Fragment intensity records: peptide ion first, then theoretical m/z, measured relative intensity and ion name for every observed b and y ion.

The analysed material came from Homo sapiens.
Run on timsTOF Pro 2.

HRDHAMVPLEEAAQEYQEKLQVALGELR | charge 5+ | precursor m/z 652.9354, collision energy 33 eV
288.203 329 y_2
374.669 496 b_6 2+
424.203 999 b_7 2+
443.261 168 y_8 2+
472.730 892 b_8 2+
474.267 804 y_4
529.272 429 b_9 2+
546.253 691 b_4
563.851 369 y_10 2+
587.351 630 y_5
593.793 972 b_10 2+
617.290 261 b_5
628.372 563 y_11 2+
658.314 751 b_11 2+
658.388 939 y_6
692.401 590 y_12 2+
693.833 784 b_12 2+
729.351 422 b_13 2+
748.331 503 b_6
757.457 630 y_7
773.933 530 y_13 2+
793.381 442 b_14 2+
838.454 758 y_14 2+
847.399 221 b_7
857.902 309 b_15 2+
885.515 288 y_8
902.484 603 y_15 2+
938.002 261 y_16 2+
944.452 60 b_8
973.521 416 y_17 2+
998.599 282 y_9
1038.042 349 y_18 2+
1057.536 711 b_9
1102.563 463 y_19 2+
1126.694 148 y_10
1132.032 416 b_19 2+
1255.737 248 y_11

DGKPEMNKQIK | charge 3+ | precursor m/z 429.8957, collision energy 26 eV
260.197 560 y_2
264.127 877 b_5 2+
301.151 532 b_3
315.700 654 y_5 2+
388.255 604 y_3
398.203 388 b_4
445.742 884 y_7 2+
494.268 999 y_8 2+
514.745 467 b_9 2+
516.350 956 y_4
527.246 525 b_5
558.316 812 y_9 2+
571.287 532 b_10 2+
630.393 913 y_5
658.286 251 b_6
761.434 805 y_6
772.329 410 b_7
890.476 956 y_7
900.424 144 b_8
987.529 496 y_8

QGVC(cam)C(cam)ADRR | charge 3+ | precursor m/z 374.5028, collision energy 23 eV
259.146 408 y_4 2+
285.156 328 b_3
331.220 187 y_2
339.161 337 y_5 2+
419.176 999 y_6 2+
468.711 600 y_7 2+
497.221 405 y_8 2+
677.315 167 y_5
837.345 192 y_6

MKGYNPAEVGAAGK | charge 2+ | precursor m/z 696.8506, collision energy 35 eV
204.134 975 y_2
275.171 508 y_3
317.164 330 b_3
346.208 258 y_4
403.230 765 y_5
480.228 330 b_4
502.298 886 y_6
594.270 983 b_5
631.341 685 y_7
691.323 475 b_6
702.378 564 y_8
762.360 540 b_7
799.431 653 y_9
891.403 346 b_8
913.474 564 y_10
1047.493 483 b_10
1076.537 435 y_11
1118.530 475 b_11
1133.559 999 y_12
1189.567 72 b_12